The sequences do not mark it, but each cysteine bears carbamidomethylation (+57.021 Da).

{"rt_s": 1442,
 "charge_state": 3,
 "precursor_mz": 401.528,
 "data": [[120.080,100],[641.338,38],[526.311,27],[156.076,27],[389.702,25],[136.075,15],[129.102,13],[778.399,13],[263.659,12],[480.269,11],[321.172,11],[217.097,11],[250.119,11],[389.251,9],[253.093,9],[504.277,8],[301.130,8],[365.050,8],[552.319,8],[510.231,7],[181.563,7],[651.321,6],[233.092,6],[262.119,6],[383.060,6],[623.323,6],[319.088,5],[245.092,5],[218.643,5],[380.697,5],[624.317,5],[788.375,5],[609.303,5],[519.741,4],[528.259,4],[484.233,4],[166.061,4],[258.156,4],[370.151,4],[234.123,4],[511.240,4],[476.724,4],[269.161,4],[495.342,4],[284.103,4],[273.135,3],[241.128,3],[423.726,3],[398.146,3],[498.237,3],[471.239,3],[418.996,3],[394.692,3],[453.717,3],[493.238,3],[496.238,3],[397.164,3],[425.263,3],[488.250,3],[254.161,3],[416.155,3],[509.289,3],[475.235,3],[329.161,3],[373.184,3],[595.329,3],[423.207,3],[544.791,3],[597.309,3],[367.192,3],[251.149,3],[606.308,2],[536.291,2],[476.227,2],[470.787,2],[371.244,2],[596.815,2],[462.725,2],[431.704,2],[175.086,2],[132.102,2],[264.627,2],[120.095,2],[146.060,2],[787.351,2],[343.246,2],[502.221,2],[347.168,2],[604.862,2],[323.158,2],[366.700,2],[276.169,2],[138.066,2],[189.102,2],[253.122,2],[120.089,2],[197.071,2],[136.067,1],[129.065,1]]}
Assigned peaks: Imm-F 120.08; Imm-Y 136.08; y1-H2O 138.07; y1 156.08; a2 234.12; b2-NH3 245.09; y2-H2O 251.15; HD internal 253.09; TR internal 258.16; b2 262.12; y4++ 263.66; y2 269.16; YH-CO internal 273.14; YH internal 301.13; y5++ 321.17; DTR internal 373.18; y6-H2O++ 380.70; y6++ 389.70; YHD internal 416.16; y3 425.26; y7-NH3++ 462.73; y4-NH3 509.29; y8-NH3++ 519.74; y4 526.31; y8++ 528.26; y5-H2O 623.32; y5-NH3 624.32; y5 641.34; y6 778.40
Matches:
* FNYHDTRIH (prob. 99%)
Modifications: none
Matched intensity: 57%
Cleavages seen: 8 of 8
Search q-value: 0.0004
Organism: Homo sapiens

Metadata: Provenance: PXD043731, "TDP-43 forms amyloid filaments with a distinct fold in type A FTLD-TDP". The origin of the sample is Homo sapiens. Digestion of the proteins employed chymotrypsin. Tandem mass spectra were obtained on Orbitrap Eclipse by means of HCD fragmentation.